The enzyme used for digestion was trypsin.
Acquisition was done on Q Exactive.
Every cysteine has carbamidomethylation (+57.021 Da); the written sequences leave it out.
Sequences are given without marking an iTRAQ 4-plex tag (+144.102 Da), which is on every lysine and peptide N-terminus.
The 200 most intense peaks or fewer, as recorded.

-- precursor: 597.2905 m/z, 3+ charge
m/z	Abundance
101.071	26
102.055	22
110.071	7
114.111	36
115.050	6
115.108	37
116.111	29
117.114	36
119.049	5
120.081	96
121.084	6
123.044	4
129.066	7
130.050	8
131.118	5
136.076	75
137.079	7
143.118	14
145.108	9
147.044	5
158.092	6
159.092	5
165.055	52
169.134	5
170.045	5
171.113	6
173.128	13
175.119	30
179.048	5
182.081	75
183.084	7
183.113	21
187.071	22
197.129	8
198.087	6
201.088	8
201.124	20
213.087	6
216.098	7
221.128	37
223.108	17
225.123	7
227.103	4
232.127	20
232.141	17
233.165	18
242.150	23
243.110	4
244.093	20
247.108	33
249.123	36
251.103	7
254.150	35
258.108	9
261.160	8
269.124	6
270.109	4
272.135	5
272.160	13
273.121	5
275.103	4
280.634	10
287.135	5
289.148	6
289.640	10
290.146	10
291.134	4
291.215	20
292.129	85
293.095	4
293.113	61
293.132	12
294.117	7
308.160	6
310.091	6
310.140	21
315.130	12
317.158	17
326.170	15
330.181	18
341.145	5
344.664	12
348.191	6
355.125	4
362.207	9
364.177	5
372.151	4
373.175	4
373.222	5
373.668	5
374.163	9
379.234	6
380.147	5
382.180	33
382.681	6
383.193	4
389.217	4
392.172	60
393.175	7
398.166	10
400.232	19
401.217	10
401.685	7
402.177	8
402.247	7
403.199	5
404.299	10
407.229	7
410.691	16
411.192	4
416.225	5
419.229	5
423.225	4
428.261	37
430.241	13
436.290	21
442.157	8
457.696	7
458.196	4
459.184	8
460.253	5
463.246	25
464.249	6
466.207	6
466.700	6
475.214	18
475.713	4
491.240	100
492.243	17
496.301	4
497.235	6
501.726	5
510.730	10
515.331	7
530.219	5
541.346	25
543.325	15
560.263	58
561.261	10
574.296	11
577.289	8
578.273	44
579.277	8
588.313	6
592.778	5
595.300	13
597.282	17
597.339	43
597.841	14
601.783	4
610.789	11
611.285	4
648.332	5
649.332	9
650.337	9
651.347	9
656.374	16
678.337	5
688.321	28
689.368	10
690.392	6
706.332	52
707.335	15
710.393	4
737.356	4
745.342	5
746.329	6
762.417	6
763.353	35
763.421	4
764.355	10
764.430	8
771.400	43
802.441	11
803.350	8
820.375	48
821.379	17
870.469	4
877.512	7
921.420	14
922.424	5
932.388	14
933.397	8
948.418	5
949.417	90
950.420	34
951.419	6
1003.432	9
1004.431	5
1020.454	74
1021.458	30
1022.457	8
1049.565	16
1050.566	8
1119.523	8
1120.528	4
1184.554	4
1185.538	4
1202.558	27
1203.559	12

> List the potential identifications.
{"SCVSQGGEAVTFIQY": "99%"}

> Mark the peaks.
182.081  y(1)
310.140  y(2)
423.225  y(3)
232.141  b(1)
392.172  b(2)
491.240  b(3)
578.273  b(4)
706.332  b(5)
763.353  b(6)
820.375  b(7)
949.417  b(8)
1020.454  b(9)
1119.523  b(10)
292.129  y(2)-H2O
293.113  y(2)-NH3
374.163  b(2)-H2O
560.263  b(4)-H2O
688.321  b(5)-H2O
745.342  b(6)-H2O
746.329  b(6)-NH3
803.350  b(7)-NH3
932.388  b(8)-NH3
1003.432  b(9)-NH3
1202.558  b(11)-H2O
364.177  a(2)
463.246  a(3)
678.337  a(5)
921.420  a(8)
115.050  internal GG
143.118  internal AV-CO
171.113  internal AV
173.128  internal VT-CO
183.113  internal VT-H2O
187.071  internal GE
198.087  internal SQ-H2O
201.088  internal EA
201.124  internal VT
216.098  internal SQ
221.128  internal TF-CO
233.165  internal FI-CO
242.150  internal IQ
243.110  internal QGG
244.093  internal GGE
249.123  internal TF
254.150  internal AVT-H2O
258.108  internal GEA
261.160  internal FI
272.160  internal AVT
273.121  internal SQG
315.130  internal GGEA
330.181  internal VTF-H2O
348.191  internal VTF
362.207  internal TFI
372.151  internal QGGE
389.217  internal FIQ
419.229  internal AVTF
101.071  imm Q
102.055  imm E
120.081  imm F
136.076  imm Y
145.108  cleaved tag
114.111  tag reporter
115.108  tag reporter
116.111  tag reporter
117.114  tag reporter
121.084  imm F isotope
137.079  imm Y isotope
183.084  y(1) isotope
293.132  y(2)-H2O isotope
294.117  y(2)-NH3 isotope
393.175  b(2) isotope
464.249  a(3) isotope
492.243  b(3) isotope
561.261  b(4)-H2O isotope
579.277  b(4) isotope
707.335  b(5) isotope
764.355  b(6) isotope
821.379  b(7) isotope
922.424  a(8) isotope
933.397  b(8)-NH3 isotope
950.420  b(8) isotope
951.419  b(8) 2nd isotope
1004.431  b(9)-NH3 isotope
1021.458  b(9) isotope
1022.457  b(9) 2nd isotope
1120.528  b(10) isotope
1203.559  b(11)-H2O isotope